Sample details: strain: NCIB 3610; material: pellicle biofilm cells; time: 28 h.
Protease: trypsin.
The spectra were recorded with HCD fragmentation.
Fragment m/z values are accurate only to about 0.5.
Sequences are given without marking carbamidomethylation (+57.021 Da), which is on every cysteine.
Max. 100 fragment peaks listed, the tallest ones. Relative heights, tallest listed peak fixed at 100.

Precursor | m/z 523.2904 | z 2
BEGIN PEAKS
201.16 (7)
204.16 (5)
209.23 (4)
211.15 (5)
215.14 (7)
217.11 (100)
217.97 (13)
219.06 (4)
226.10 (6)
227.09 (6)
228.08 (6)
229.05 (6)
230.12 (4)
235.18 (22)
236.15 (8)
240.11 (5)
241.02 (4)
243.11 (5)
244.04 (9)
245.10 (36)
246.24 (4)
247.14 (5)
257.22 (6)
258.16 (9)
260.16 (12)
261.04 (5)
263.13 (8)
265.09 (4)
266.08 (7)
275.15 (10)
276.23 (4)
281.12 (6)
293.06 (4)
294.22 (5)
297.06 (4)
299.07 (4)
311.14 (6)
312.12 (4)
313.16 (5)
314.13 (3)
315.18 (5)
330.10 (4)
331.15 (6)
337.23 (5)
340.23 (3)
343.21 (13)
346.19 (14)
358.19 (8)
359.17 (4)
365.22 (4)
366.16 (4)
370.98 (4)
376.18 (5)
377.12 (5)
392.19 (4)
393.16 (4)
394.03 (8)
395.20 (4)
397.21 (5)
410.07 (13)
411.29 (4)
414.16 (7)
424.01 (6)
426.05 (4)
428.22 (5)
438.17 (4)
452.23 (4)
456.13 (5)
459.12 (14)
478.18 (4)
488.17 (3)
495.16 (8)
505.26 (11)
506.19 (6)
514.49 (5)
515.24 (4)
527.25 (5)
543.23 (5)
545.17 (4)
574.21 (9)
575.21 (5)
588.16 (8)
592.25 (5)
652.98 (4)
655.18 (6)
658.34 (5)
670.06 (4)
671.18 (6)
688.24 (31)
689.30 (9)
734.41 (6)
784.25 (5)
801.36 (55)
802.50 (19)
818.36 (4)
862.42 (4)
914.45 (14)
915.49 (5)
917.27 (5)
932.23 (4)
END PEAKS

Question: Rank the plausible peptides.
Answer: MLINDLAQK
How sure: 0.99

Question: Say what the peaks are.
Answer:
275.15 → y2
346.19 → y3
459.12 → y4
574.21 → y5
688.24 → y6
801.36 → y7
914.45 → y8
245.10 → b2
358.19 → b3
258.16 → y2-NH3
227.09 → b2-H2O
217.11 → a2
330.10 → a3
689.30 → y6 13C
802.50 → y7 13C
915.49 → y8 13C

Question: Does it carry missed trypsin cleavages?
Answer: No site was missed.

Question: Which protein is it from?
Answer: Molybdopterin-synthase adenylyltransferase (moeB, O31702), residues 131 to 139.

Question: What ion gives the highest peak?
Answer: Identity of m/z 217.11: a2 - the first 2 residues (ML), charge 1+, minus CO.

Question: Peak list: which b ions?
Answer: b2 and b3.